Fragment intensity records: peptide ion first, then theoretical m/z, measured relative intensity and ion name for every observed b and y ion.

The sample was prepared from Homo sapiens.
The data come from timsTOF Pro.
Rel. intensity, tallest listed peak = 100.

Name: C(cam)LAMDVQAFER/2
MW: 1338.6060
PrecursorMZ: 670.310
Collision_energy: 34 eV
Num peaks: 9
274.122 100 b2
345.159 90 b3
522.267 49 y4
591.227 58 b5
650.326 29 y5
749.394 49 y6
864.421 49 y7
995.461 54 y8
1066.499 41 y9

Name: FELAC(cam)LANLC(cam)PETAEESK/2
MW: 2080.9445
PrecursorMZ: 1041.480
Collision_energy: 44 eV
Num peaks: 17
363.187 88 y3
390.202 69 b3
461.239 85 b4
492.230 100 y4
563.267 99 y5
621.270 77 b5
734.354 49 b6
805.391 85 b7
890.410 47 y8
919.434 69 b8
1032.518 77 b9
1050.441 63 y9
1163.525 23 y10
1192.549 46 b10
1277.568 25 y11
1348.605 48 y12
1418.644 60 b12

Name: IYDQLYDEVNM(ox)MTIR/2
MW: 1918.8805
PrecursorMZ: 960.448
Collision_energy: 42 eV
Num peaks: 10
389.251 91 y3
392.182 96 b3
520.291 91 y4
633.324 65 b5
781.370 41 y6
880.438 49 y7
911.415 55 b7
1009.481 29 y8
1124.507 36 y9
1287.571 100 y10

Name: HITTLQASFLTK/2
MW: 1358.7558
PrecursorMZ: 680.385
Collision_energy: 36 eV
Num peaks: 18
251.150 20 b2
352.198 34 b3
361.245 49 y3
453.246 18 b4
508.313 26 y4
566.330 22 b5
595.345 40 y5
666.382 30 y6
694.388 26 b6
765.425 38 b7
794.441 31 y7
852.457 21 b8
907.525 27 y8
999.526 30 b9
1008.572 28 y9
1109.620 100 y10
1112.610 25 b10
1222.704 16 y11

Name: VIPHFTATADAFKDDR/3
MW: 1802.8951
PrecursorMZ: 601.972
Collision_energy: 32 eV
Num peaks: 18
290.146 42 y2
340.672 56 y5^2+
405.173 35 y3
434.240 51 b8^2+
469.222 34 y8^2+
533.268 71 y4
555.265 45 y10^2+
605.789 46 y11^2+
679.323 62 y12^2+
680.336 46 y5
747.852 100 y13^2+
751.373 24 y6
796.379 38 y14^2+
866.400 24 y7
937.437 26 y8
1038.485 34 y9
1109.522 26 y10
1357.638 31 y12

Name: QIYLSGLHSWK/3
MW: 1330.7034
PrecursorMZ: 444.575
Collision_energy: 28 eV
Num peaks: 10
364.198 93 y6^2+
407.714 100 y7^2+
420.224 40 y3
456.751 6 b8^2+
557.283 55 y4
670.367 22 y5
727.389 36 y6
814.421 67 y7
927.505 57 y8
1090.568 23 y9

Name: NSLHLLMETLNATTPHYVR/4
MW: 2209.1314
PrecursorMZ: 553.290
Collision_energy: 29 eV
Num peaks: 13
437.251 73 y3
452.225 44 b4
565.309 69 b5
574.310 34 y4
669.348 94 b12^2+
671.362 100 y5
678.393 59 b6
772.410 77 y6
809.434 55 b7
873.458 73 y7
938.476 40 b8
944.495 71 y8
1058.538 59 y9